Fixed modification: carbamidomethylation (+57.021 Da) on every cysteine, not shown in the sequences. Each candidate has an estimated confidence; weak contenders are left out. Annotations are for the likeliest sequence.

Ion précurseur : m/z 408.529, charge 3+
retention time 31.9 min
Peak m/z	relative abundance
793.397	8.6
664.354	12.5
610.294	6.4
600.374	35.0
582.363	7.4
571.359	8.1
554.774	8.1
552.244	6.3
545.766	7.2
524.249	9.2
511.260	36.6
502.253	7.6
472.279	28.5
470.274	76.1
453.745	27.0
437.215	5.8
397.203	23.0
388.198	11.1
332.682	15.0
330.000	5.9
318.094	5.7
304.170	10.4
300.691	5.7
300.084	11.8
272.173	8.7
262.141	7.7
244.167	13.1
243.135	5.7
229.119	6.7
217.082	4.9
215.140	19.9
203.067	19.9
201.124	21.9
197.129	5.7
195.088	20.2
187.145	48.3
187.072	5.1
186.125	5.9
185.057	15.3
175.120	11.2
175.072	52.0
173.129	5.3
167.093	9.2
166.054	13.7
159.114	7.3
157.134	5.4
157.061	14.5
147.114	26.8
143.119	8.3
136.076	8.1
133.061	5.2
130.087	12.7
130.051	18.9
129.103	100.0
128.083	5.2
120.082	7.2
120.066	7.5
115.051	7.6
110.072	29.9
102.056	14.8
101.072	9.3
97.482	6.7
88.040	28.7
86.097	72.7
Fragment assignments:
m/z 86.097: immonium L/I
m/z 88.040: a_1
m/z 102.056: immonium E
m/z 110.072: immonium H
m/z 167.093: internal GH-CO
m/z 175.072: a_2
m/z 175.120: y_1
m/z 185.057: b_2-H2O
m/z 187.072: internal EG
m/z 195.088: internal GH
m/z 201.124: internal DL-CO
m/z 203.067: b_2
m/z 215.140: internal LE-CO
m/z 229.119: internal DL
m/z 243.135: internal LE
m/z 272.173: y_2
m/z 300.084: b_3-H2O
m/z 304.170: y_5²⁺
m/z 318.094: b_3
m/z 332.682: y_6²⁺
m/z 388.198: y_7-H2O²⁺
m/z 397.203: y_7²⁺
m/z 437.215: internal LEGH
m/z 453.745: y_8²⁺
m/z 470.274: y_4
m/z 502.253: y_9-H2O²⁺
m/z 511.260: y_9²⁺
m/z 545.766: y_10-H2O²⁺
m/z 554.774: y_10²⁺
m/z 664.354: y_6
m/z 793.397: y_7
ID: DSDLEGHPTPR, 98%
Molecular formula: C50H78N16O20; Calculated mass: 1222.5578 Da; Cleavages seen: 9 of 10; Measured neutral mass: 1222.565 Da

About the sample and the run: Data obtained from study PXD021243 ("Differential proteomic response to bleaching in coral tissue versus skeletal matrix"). Sample details: organism: Montipora capitata; material: skeletal matrix; treatment: non-bleached. Proteolysis was carried out with trypsin. Instrument and fragmentation method: Q Exactive, HCD.